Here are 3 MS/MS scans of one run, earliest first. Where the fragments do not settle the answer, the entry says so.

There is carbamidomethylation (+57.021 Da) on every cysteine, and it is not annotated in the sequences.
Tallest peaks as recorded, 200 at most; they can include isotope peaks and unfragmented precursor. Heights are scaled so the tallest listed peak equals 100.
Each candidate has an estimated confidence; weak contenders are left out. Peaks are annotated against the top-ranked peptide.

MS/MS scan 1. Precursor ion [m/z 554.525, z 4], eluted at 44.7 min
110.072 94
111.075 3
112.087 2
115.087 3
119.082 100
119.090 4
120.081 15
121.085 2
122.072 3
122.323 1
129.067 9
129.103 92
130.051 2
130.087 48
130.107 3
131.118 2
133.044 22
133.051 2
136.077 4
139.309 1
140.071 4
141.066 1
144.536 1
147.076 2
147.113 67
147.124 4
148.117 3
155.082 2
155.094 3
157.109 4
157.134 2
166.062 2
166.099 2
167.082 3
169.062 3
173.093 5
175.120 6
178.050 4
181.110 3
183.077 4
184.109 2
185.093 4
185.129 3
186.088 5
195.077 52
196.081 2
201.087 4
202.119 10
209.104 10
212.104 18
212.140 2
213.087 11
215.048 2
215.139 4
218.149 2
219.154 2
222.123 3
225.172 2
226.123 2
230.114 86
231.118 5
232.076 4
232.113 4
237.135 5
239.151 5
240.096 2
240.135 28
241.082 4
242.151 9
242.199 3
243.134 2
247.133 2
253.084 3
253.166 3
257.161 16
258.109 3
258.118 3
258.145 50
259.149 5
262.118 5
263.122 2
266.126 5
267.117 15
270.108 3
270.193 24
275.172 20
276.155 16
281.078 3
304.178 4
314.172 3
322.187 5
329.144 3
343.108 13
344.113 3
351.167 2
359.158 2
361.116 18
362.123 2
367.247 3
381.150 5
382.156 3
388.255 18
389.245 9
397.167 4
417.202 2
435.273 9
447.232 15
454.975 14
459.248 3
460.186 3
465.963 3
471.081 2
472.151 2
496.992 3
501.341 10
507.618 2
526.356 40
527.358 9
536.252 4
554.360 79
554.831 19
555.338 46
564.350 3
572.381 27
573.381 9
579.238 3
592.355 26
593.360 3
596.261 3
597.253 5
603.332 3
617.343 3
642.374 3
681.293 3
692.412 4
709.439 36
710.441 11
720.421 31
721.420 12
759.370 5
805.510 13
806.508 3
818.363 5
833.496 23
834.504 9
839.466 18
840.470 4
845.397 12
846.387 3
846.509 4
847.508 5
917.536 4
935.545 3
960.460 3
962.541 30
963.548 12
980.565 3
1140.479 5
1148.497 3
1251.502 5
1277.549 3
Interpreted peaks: y1 +K at 147.113; y2 +Q at 275.172; y3 +L at 388.255; y4 +L at 501.341; y5 +A at 572.381; y6 +H at 709.439; y8 +AH at 917.536; b2 +TQ at 230.114; b3 +E at 359.158; y1-H2O at 129.103; y1-NH3 at 130.087; y2-H2O at 257.161; y2-NH3 at 258.145; y6-NH3 at 692.412; b2-H2O at 212.104; b2-NH3 at 213.087; a2 at 202.119; internal HAL at 322.187; internal QEA at 329.144; internal EAC-H2O at 343.108; internal EAC at 361.116; internal HQD at 381.150; internal CVH at 397.167; internal AHHA at 417.202; internal HALL at 435.273; internal HHAL at 459.248; internal EACV at 460.186; Imm-H at 110.072; Imm-C(cam) at 133.044; Imm-H isotope at 111.075; y1-H2O isotope at 130.107; y1 isotope at 148.117; b2 isotope at 231.118; y2-NH3 isotope at 259.149; internal EAC-H2O isotope at 344.113; internal EAC isotope at 362.123; internal HQD isotope at 382.156; y5 isotope at 573.381; y6 isotope at 710.441
Best hit: TQEACVHQDTQAHHALLQK
Conf.: high, 99%
Calculated monoisotopic mass: 2214.0600 Da | Backbone bonds with an ion: 9 of 18 | Protein match: Pericentrin (PCNT, O95613) | Precursor neutral mass: 2214.071 Da

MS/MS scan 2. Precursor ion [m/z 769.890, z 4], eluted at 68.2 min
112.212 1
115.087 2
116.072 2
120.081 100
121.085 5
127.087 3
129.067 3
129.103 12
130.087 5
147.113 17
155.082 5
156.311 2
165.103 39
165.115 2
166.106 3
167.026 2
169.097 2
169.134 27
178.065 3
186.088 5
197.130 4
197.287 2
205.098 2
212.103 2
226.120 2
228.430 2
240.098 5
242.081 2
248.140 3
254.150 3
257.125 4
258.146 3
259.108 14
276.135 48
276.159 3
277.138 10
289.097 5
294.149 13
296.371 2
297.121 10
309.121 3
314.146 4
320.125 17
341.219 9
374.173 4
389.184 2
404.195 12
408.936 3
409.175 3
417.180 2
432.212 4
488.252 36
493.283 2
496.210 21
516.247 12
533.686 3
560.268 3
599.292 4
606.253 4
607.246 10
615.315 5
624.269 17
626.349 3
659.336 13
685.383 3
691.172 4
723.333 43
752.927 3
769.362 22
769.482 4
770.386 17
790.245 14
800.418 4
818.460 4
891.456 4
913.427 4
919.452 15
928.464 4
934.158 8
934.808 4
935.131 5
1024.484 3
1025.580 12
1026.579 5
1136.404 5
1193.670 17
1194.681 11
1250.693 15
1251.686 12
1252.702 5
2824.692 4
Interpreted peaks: y1 +K at 147.113; y2 +E at 276.159; y6 at 685.383; y9 +PSR at 1025.580; y11 +PA at 1193.670; y12 +G at 1250.693; y26 3+ at 934.158; b2 +FQ at 276.135; b3 +Q at 404.195; b16 2+ at 913.427; b25 3+ at 891.456; y1-H2O at 129.103; y1-NH3 at 130.087; y2-H2O at 258.146; b2-NH3 at 259.108; a2 at 248.140; internal GPA at 226.120; internal GPV at 254.150; internal QQG at 314.146; Imm-F at 120.081; Imm-F isotope at 121.085; b2 isotope at 277.138; y9 isotope at 1026.579; y11 isotope at 1194.681; y12 isotope at 1251.686
Best hit: FQQGQQGRQEQQEGPVGPAPSRPALQEK picked at isotope +1
Conf.: medium, 70%
Precursor neutral mass: 3075.531 Da (M+1 peak)

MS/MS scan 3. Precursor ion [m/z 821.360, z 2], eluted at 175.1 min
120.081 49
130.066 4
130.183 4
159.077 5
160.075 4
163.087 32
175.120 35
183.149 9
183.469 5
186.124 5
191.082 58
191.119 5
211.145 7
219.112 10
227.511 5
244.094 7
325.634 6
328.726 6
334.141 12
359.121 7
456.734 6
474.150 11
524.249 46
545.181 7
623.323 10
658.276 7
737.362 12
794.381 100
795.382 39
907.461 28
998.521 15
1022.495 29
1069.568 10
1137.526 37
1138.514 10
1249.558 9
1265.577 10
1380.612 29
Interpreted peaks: y1 +R at 175.120; y4 +SFD at 524.249; y5 +V at 623.323; y6 +N at 737.362; y7 +G at 794.381; y8 +I at 907.461; y9 +D at 1022.495; y10 +D at 1137.526; y11 +Q at 1265.577; y12 +D at 1380.612; b1 +[Carbamyl]-F at 191.082; a1 at 163.087; internal DQ at 244.094; internal DQD at 359.121; internal DQDD at 474.150; Imm-F at 120.081; y7 isotope at 795.382
Best hit: [Carbamyl]-FADQDDIGNVSFDR
Conf.: high, 99%
Calculated monoisotopic mass: 1640.7067 Da | Backbone bonds with an ion: 11 of 13 | Protein match: Serine/threonine-protein phosphatase 6 regulatory subunit 3 (PPP6R3, Q5H9R7) | Precursor neutral mass: 1640.705 Da

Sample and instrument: Organism: Homo sapiens. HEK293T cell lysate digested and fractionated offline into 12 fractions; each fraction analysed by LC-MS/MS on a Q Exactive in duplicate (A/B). The sample: strain: HEK293T; material: cells; method: Q Exactive, data-dependent MS/MS. enzyme=trypsin. Fragmentation used: HCD.